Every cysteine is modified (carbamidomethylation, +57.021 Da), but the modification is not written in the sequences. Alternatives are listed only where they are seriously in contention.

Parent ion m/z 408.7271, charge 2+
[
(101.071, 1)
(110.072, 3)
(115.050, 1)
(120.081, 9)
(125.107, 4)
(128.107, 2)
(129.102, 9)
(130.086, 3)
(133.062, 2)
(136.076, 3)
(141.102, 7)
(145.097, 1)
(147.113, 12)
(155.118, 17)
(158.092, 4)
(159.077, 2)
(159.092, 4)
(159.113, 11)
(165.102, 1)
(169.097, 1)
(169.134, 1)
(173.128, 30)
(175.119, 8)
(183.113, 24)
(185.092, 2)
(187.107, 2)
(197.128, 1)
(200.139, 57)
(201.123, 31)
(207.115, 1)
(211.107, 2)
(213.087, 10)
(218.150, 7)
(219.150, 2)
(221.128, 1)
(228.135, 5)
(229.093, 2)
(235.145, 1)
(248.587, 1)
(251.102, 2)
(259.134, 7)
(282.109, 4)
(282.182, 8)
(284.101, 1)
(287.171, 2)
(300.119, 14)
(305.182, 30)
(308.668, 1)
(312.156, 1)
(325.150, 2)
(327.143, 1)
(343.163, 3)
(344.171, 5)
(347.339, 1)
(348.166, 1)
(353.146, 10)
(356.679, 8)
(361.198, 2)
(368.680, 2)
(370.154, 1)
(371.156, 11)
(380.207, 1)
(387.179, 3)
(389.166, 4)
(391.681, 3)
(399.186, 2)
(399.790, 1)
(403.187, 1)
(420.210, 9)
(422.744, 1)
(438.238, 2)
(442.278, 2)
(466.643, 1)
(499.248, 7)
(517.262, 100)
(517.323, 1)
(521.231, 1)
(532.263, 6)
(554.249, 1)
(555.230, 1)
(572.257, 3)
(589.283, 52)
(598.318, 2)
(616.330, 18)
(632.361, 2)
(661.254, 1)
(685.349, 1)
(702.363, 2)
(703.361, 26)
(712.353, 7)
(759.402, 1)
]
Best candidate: LSVPDSAK
Chance of being right: 99%
Modifications: none
Monoisotopic mass: 815.4389 Da
Mass error: +0.9 ppm
Explained intensity: 67%
Backbone bonds with an ion: 7 of 7
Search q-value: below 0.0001
Order taken from the database: none
Marked peaks:
- 129.10: y(1)-H2O
- 130.09: y(1)-NH3
- 147.11: y(1)
- 159.08: int(SA)
- 159.11: int(SV-CO)
- 169.10: int(SV-H2O)
- 169.13: int(VP-CO)
- 173.13: a(2)
- 183.11: b(2)-H2O
- 185.09: int(PD-CO)
- 187.11: int(SV)
- 197.13: int(VP)
- 200.14: y(2)-H2O
- 201.12: b(2)
- 213.09: int(PD)
- 218.15: y(2)
- 259.13: y(5)(2+)
- 282.11: int(PDS-H2O)
- 282.18: b(3)-H2O
- 287.17: y(3)-H2O
- 300.12: int(PDS)
- 305.18: y(3)
- 308.67: y(6)(2+)
- 312.16: int(VPD)
- 371.16: int(PDSA)
- 399.19: int(SVPD)
- 420.21: y(4)
- 499.25: y(5)-H2O
- 517.26: y(5)
- 598.32: y(6)-H2O
- 616.33: y(6)
- 685.35: y(7)-H2O
- 703.36: y(7)

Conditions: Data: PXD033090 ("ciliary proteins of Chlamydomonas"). The sample was taken from Chlamydomonas reinhardtii. Conditions of this sample: strain: 21gr (CC-1690, mt+); genotype: wild type; material: cilia. The protein sample was treated with trypsin for digestion. Spectra from Q Exactive HF, fragmentation method HCD.